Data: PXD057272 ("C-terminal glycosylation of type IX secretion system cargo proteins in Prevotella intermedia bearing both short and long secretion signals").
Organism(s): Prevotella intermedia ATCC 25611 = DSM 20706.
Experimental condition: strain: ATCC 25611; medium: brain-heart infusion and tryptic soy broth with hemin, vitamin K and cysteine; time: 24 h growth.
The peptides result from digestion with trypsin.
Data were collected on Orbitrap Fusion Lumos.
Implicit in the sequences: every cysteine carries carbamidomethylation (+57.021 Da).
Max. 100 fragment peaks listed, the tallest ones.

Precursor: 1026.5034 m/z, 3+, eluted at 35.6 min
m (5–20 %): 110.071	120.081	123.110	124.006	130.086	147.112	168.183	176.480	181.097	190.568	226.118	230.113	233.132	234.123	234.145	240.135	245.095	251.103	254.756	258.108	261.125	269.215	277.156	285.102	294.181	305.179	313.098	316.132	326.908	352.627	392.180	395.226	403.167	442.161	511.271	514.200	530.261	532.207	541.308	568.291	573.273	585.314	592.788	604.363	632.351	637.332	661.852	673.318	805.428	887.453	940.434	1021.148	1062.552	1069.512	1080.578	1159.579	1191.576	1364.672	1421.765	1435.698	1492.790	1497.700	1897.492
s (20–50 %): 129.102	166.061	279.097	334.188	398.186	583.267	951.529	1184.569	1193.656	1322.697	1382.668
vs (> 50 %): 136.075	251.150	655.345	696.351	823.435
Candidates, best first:
1. IHM[Oxidation]LGQPM[Oxidation]ASETQEAVELEKPAPYTFK (0.99)
Formula: C136H213N33O44S2
Explained intensity: 68%
Bonds covered: 16 of 26
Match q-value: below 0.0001
Order not fixed by the main ion series: I1-H2, P7-M8, A9-A15, P21-A22, P23-Y24
Peak labels: 147.112 [y1+]; 294.181 [y2+]; 395.226 [y3+]; 655.345 [y5+]; 823.435 [y7+]; 951.529 [y8+]; 1080.578 [y9+]; 1193.656 [y10+]; 1322.697 [y11+]; 661.852 [y11++]; 1421.765 [y12+]; 1191.576 [y21++]; 251.150 [b2+]; 398.186 [b3+]; 511.271 [b4+]; 568.291 [b5+]; 696.351 [b6+]; 940.434 [b8+]; 129.102 [y1-H2O+]; 130.086 [y1-NH3+]; 277.156 [y2-NH3+]; 637.332 [y5-H2O+]; 805.428 [y7-H2O+]; 1062.552 [y9-H2O+]; 1159.579 [y21-CH4SO++]; 334.188 [b3-CH4SO+]; 632.351 [b6-CH4SO+]; 226.118 [QP internal]; 230.113 [TQ internal]; 233.132 [M[Oxidation]L-CO internal]; 245.095 [PM[Oxidation] internal]; 258.108 [QE internal]; 261.125 [M[Oxidation]L internal]; 285.102 [HM[Oxidation] internal]; 316.132 [PM[Oxidation]A internal]; 403.167 [PM[Oxidation]AS internal]; 530.261 [PAPYT internal]; 532.207 [PM[Oxidation]ASE internal]; 110.071 [H immonium]; 120.081 [F immonium]; 136.075 [Y immonium]